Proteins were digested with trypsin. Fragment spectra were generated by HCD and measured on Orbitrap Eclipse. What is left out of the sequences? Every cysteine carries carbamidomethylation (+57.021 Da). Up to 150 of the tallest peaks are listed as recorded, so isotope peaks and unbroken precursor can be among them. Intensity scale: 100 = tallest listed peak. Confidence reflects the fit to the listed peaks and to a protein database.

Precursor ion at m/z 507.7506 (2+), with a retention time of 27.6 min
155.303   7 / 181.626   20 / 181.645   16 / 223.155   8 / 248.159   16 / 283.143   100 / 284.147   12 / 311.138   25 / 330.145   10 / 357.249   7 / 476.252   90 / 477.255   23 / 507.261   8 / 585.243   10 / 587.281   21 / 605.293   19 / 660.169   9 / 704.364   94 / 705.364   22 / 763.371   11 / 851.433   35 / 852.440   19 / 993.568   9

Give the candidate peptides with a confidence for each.
YFVEPMTK, 99%

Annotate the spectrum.
248.16	y2
476.25	y4
605.29	y5
704.36	y6
851.43	y7
311.14	b2
587.28	y5-H2O
283.14	a2
330.15	int. PMT
284.15	a2+i
477.26	y4+i
705.36	y6+i
852.44	y7+i